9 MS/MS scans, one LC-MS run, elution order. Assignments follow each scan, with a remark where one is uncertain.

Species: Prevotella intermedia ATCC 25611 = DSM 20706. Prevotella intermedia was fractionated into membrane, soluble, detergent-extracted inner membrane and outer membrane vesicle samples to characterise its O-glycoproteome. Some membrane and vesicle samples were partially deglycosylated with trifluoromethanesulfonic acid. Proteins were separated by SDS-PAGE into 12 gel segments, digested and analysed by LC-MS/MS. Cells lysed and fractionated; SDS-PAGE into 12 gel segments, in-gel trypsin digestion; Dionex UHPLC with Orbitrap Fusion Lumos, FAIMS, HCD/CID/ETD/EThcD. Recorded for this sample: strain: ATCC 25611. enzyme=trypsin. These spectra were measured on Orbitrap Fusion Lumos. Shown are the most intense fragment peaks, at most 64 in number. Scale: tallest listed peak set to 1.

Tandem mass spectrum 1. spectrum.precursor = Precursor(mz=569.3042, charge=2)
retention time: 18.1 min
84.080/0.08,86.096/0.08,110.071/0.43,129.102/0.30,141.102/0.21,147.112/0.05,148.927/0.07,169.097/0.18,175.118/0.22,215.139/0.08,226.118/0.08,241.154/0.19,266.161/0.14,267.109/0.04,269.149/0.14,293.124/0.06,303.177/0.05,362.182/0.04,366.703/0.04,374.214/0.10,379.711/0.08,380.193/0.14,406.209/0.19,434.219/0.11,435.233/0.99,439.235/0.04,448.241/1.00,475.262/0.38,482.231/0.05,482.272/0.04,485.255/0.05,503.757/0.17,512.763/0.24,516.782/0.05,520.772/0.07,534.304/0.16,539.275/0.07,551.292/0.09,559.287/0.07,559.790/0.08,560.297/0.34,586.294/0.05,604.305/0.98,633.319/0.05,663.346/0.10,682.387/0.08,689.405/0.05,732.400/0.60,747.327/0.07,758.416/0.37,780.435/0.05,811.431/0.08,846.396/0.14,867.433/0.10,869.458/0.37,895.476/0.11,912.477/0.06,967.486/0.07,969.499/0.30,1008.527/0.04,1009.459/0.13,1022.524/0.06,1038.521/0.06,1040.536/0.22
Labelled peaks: 175.118 (y1 +R) | 303.177 (y3 +AG) | 374.214 (y4 +A) | 475.262 (y5 +T) | 604.305 (y6 +E) | 732.400 (y7 +K) | 366.703 (y7^2+) | 869.458 (y8 +H) | 435.233 (y8^2+) | 269.149 (b2 +(+26)-LE) | 406.209 (b3 +H) | 534.304 (b4 +K) | 663.346 (b5 +E) | 586.294 (y6-H2O) | 241.154 (a2) | 560.297 (parent-H2O^2+) | 266.161 (internal-HK) | 267.109 (internal-EH) | 84.080 (immonium K-NH3) | 86.096 (immonium L/I) | 110.071 (immonium H)
Top hit: (+26)-LEHKETAAGR, 75% / anything else, 25%

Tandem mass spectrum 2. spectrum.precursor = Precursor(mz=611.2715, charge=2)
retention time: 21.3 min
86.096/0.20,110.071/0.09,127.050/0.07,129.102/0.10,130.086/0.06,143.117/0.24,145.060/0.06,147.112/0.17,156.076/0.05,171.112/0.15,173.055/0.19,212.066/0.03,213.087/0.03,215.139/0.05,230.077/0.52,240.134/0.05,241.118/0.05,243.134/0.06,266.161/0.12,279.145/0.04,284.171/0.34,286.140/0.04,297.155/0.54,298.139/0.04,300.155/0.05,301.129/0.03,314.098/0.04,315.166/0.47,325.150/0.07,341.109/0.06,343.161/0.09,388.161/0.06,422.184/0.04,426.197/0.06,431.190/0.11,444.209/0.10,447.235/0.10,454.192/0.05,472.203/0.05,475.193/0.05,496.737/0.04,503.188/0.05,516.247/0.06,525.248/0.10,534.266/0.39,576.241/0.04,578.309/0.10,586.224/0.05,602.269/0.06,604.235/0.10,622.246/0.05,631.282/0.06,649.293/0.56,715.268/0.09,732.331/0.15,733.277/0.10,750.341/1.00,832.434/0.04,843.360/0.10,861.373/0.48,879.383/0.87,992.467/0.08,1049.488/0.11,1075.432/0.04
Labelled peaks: 147.112 (y1 +K) | 284.171 (y2 +H) | 447.235 (y3 +Y) | 534.266 (y4 +S) | 649.293 (y5 +N(deam)) | 325.150 (y5^2+) | 750.341 (y6 +T) | 879.383 (y7 +E) | 992.467 (y8 +L) | 496.737 (y8^2+) | 1049.488 (y9 +G) | 525.248 (y9^2+) | 173.055 (b2 +GD) | 230.077 (b3 +G) | 343.161 (b4 +L) | 472.203 (b5 +E) | 1075.432 (b10) | 129.102 (y1-H2O) | 130.086 (y1-NH3) | 266.161 (y2-H2O) | 631.282 (y5-H2O) | 732.331 (y6-H2O) | 861.373 (y7-H2O) | 431.190 (y7-H2O^2+) | 212.066 (b3-H2O) | 454.192 (b5-H2O) | 145.060 (a2) | 315.166 (a4) | 444.209 (a5) | 602.269 (parent-H2O^2+) | 143.117 (internal-GL-CO) | 171.112 (internal-GL) | 215.139 (internal-LE-CO) | 243.134 (internal-LE) | 286.140 (internal-DGL) | 300.155 (internal-GLE) | 301.129 (internal-YH) | 388.161 (internal-SYH) | 503.188 (internal-N(deam)SYH) | 86.096 (immonium L/I) | 110.071 (immonium H)
Top hit: GDGLETN(deam)SYHK, 99%
Share of listed intensity explained: 80%
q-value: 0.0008

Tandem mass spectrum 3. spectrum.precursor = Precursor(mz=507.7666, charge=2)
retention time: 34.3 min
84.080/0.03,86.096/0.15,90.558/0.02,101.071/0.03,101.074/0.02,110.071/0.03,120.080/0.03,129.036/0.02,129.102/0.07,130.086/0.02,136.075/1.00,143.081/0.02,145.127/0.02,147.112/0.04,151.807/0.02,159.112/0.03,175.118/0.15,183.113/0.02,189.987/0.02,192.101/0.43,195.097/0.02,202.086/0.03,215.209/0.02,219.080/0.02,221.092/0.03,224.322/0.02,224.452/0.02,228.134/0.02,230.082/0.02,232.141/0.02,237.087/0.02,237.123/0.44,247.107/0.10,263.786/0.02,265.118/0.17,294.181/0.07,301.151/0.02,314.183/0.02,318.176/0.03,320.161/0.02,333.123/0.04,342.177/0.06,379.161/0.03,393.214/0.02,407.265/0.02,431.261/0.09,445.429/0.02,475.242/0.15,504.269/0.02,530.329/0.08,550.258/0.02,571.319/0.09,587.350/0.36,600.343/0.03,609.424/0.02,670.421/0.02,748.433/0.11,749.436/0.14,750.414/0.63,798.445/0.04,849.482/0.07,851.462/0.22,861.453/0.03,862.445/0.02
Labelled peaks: 175.118 (y1 +R) | 318.176 (y2 +E(me)) | 431.261 (y3 +L) | 530.329 (y4 +V) | 587.350 (y5 +G) | 294.181 (y5^2+) | 750.414 (y6 +Y) | 851.462 (y7 +T) | 265.118 (b2 +YT) | 301.151 (y2-NH3) | 247.107 (b2-H2O) | 237.123 (a2) | 221.092 (internal-YG) | 320.161 (internal-YGV) | 86.096 (immonium L/I) | 136.075 (immonium Y)
Top hit: YTYGVLE(me)R, 90%
Share of listed intensity explained: 63%
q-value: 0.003

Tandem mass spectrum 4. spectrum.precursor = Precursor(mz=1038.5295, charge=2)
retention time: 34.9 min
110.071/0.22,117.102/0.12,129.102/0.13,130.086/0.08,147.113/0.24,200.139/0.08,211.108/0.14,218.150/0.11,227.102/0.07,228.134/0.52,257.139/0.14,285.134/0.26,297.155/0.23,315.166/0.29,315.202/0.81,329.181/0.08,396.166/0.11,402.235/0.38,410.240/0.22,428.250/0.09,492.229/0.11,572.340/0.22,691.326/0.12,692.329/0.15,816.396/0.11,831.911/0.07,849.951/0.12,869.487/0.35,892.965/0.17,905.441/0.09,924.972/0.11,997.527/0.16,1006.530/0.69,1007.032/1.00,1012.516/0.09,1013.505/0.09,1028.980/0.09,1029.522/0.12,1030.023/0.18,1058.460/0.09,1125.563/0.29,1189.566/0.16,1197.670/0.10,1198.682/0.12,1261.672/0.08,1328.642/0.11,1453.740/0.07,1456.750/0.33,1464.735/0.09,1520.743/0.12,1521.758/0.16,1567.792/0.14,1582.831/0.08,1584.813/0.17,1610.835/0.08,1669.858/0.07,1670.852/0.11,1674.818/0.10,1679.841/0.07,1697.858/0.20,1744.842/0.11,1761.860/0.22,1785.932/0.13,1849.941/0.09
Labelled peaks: 147.113 (y1 +K) | 218.150 (y2 +A) | 315.202 (y3 +P) | 402.235 (y4 +S) | 572.340 (y6 +GL) | 1261.672 (y11) | 1520.743 (y14 +GSD) | 924.972 (y17^2+ +SLQ) | 228.134 (b2 +VQ) | 315.166 (b3 +S) | 428.250 (b4 +L) | 1189.566 (b11) | 1674.818 (b15) | 1761.860 (b16 +S) | 129.102 (y1-H2O) | 130.086 (y1-NH3) | 869.487 (y8-H2O) | 1197.670 (y11-CH4SO) | 1456.750 (y14-CH4SO) | 1584.813 (y15-CH4SO) | 816.396 (y15-NH3^2+) | 892.965 (y17-CH4SO^2+) | 211.108 (b2-NH3) | 297.155 (b3-H2O) | 410.240 (b4-H2O) | 1125.563 (b11-CH4SO) | 1610.835 (b15-CH4SO) | 1697.858 (b16-CH4SO) | 1744.842 (b16-NH3) | 200.139 (a2) | 1006.530 (parent-CH4SO^2+) | 1029.522 (parent-H2O^2+) | 1030.023 (parent-NH3^2+) | 329.181 (internal-QSL) | 1007.032 (parent-CH4SO^2+ M+1) | 1198.682 (y11-CH4SO M+1) | 1521.758 (y14 M+1)
Top hit: VQSLQGSDM(ox)ARW(ox)LGLSPAK, 75% / anything else, 25%

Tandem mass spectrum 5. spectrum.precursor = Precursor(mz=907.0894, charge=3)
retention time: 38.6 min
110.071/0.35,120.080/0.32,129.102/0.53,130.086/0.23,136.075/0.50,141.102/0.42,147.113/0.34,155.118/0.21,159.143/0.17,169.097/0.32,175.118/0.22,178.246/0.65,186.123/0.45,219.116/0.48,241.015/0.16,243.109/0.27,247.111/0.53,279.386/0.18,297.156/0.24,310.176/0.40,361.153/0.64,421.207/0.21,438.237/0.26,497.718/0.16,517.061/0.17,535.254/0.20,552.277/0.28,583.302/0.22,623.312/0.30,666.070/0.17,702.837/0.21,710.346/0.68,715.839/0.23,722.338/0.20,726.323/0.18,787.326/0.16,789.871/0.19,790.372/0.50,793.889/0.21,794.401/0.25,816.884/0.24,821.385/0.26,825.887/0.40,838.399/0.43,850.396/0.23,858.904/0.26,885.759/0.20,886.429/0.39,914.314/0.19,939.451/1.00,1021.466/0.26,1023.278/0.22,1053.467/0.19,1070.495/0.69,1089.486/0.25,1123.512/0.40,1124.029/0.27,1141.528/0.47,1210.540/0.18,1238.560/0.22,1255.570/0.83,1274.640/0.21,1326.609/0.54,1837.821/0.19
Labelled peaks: 147.113 (y1 +K) | 310.176 (y2 +Y) | 438.237 (y3 +Q) | 552.277 (y4 +N) | 623.312 (y5 +A) | 710.346 (y6 +S) | 838.399 (y7 +Q) | 939.451 (y8 +T) | 1070.495 (y9 +M) | 1141.528 (y10 +A) | 1255.570 (y11 +N) | 1326.609 (y12 +A) | 1123.512 (y19^2+) | 247.111 (b2 +M(ox)V) | 361.153 (b3 +N) | 726.323 (b6 +LHD) | 789.871 (b13^2+) | 129.102 (y1-H2O) | 130.086 (y1-NH3) | 421.207 (y3-NH3) | 535.254 (y4-NH3) | 821.385 (y7-NH3) | 1053.467 (y9-NH3) | 297.156 (b3-CH4SO) | 1089.486 (b9-H2O) | 219.116 (a2) | 885.759 (parent-CH4SO^3+) | 243.109 (internal-NQ) | 110.071 (immonium H) | 120.080 (immonium F) | 136.075 (immonium Y)
Top hit: M(ox)VNLHDFFSTK(cam)ANAMTQSANQYK, 70% / anything else, 30%

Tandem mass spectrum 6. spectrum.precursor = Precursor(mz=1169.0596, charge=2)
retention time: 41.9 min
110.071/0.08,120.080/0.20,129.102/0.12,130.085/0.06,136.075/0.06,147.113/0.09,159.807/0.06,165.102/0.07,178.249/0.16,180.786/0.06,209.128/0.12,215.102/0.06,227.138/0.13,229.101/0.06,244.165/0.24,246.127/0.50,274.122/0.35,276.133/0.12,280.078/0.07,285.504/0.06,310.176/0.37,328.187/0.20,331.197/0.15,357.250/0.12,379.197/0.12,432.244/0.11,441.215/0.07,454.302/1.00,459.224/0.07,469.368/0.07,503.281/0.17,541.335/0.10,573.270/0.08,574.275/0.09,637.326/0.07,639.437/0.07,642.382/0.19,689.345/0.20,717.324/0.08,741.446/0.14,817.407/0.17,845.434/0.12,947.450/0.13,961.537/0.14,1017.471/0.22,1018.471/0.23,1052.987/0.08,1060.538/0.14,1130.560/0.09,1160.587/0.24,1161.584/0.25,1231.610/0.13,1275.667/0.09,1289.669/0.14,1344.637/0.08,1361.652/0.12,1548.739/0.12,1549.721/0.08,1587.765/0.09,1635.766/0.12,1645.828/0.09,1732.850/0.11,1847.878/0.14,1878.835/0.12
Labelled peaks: 147.113 (y1 +K) | 637.326 (y5) | 845.434 (y7 +HA) | 1017.471 (y9 +GD) | 1130.560 (y10 +I) | 1231.610 (y11 +T) | 1587.765 (y14 +NLE) | 215.102 (b2 +VD) | 129.102 (y1-H2O) | 130.085 (y1-NH3) | 1052.987 (y19-NH3^2+) | 110.071 (immonium H) | 120.080 (immonium F) | 1018.471 (y9 M+1)
Top hit: VDFQGTTNLETIGDHAFQNTK as its M+1 isotope, 90%
Share of listed intensity explained: 18%
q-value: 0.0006

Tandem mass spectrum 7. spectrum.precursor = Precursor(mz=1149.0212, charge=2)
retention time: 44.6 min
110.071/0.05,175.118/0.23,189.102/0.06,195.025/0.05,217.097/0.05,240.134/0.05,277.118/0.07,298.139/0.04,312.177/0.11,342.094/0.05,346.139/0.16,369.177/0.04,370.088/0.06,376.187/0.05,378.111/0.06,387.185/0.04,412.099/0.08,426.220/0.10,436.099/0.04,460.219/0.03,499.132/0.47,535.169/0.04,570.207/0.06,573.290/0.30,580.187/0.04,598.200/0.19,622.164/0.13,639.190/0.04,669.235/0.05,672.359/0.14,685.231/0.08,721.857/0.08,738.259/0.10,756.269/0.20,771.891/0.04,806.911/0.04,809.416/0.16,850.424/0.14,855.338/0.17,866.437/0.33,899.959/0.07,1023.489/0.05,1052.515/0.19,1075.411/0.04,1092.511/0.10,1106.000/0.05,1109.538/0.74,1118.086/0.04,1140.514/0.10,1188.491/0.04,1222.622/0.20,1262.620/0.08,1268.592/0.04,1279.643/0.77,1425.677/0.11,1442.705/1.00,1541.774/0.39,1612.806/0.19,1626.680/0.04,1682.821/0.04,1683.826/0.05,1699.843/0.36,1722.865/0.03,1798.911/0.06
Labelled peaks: 175.118 (y1 +R) | 312.177 (y2 +H) | 426.220 (y3 +N) | 573.290 (y4 +F) | 672.359 (y5 +V) | 809.416 (y6 +H) | 866.437 (y7 +G) | 1052.515 (y8 +W) | 1109.538 (y9 +G) | 1222.622 (y10 +L) | 1279.643 (y11 +G) | 1442.705 (y12 +Y) | 721.857 (y12^2+) | 1541.774 (y13 +V) | 1612.806 (y14 +A) | 806.911 (y14^2+) | 1699.843 (y15 +S) | 850.424 (y15^2+) | 1798.911 (y16 +V) | 899.959 (y16^2+) | 370.088 (b2 +C(cys)F) | 499.132 (b3 +E) | 598.200 (b4 +V) | 685.231 (b5 +S) | 756.269 (b6 +A) | 855.338 (b7 +V) | 1092.511 (y9-NH3) | 1262.620 (y11-NH3) | 1425.677 (y12-NH3) | 1682.821 (y15-NH3) | 580.187 (b4-H2O) | 738.259 (b6-H2O) | 195.025 (a1) | 342.094 (a2) | 570.207 (a4) | 1140.514 (parent-NH3^2+) | 277.118 (internal-FE) | 376.187 (internal-FEV) | 387.185 (internal-EVSA) | 110.071 (immonium H) | 1683.826 (y15-NH3 M+1)
Top hit: C(cys)FEVSAVYGLGWGHVFNHR, 85% / anything else, 15%
Share of listed intensity explained: 86%
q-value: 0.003

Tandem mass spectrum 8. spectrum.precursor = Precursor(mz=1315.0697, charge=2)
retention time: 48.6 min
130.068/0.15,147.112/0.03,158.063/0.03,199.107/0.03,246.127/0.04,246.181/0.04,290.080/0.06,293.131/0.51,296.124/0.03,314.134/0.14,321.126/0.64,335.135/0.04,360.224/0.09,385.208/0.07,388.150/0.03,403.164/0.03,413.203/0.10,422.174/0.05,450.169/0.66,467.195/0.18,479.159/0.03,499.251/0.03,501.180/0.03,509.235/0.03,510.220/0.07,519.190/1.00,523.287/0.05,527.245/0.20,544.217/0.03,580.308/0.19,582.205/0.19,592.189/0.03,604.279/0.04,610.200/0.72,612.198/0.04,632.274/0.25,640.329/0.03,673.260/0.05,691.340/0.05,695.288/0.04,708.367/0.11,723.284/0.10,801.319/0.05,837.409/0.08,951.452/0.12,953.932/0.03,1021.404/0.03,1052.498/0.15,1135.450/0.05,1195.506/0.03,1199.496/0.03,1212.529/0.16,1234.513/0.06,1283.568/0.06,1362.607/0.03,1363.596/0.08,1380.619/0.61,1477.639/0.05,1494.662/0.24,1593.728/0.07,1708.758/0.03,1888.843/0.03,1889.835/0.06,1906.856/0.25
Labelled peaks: 147.112 (y1 +K) | 246.181 (y2 +V) | 360.224 (y3 +N) | 523.287 (y4 +Y) | 580.308 (y5 +G) | 708.367 (y6 +Q) | 837.409 (y7 +E) | 951.452 (y8 +N) | 1052.498 (y9 +T) | 1212.529 (y10 +C(cam)) | 1283.568 (y11 +A) | 1380.619 (y12 +P) | 1494.662 (y13 +N) | 1593.728 (y14 +V) | 1708.758 (y15 +D) | 1906.856 (y17 +PT) | 953.932 (y17^2+) | 158.063 (b1 +(+26)-M) | 321.126 (b2 +Y) | 450.169 (b3 +E) | 610.200 (b4 +C(cam)) | 723.284 (b5 +L) | 691.340 (y6-NH3) | 1195.506 (y10-NH3) | 1362.607 (y12-H2O) | 1363.596 (y12-NH3) | 1477.639 (y13-NH3) | 1888.843 (y17-H2O) | 1889.835 (y17-NH3) | 592.189 (b4-H2O) | 130.068 (a1) | 293.131 (a2) | 422.174 (a3) | 582.205 (a4) | 695.288 (a5) | 199.107 (internal-PT) | 290.080 (internal-EC(cam)) | 296.124 (internal-PTD-H2O) | 314.134 (internal-PTD) | 335.135 (internal-GYN) | 403.164 (internal-EC(cam)L) | 413.203 (internal-PTDV) | 527.245 (internal-PTDVN) | 544.217 (internal-PAC(cam)TN) | 673.260 (internal-PAC(cam)TNE)
Top hit: (+26)-MYEC(cam)LPTDVNPAC(cam)TNEQGYNVK, 90%
Share of listed intensity explained: 76%
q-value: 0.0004

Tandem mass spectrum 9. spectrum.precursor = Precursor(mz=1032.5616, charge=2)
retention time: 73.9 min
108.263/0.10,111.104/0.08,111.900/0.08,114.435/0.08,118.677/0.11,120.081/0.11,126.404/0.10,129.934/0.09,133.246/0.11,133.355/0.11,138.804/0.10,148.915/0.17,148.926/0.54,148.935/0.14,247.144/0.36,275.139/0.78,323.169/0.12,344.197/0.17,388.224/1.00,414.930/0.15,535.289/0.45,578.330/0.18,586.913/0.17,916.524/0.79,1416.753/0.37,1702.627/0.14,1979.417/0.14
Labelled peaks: 578.330 (y5) | 916.524 (y8 +PQI) | 1416.753 (y14) | 275.139 (b2 +(+26)-TF) | 388.224 (b3 +L) | 535.289 (b4 +F) | 247.144 (a2) | 120.081 (immonium F)
Top hit: (+26)-TFLFIGTGLGDPQINGIFK, 40% / anything else, 60%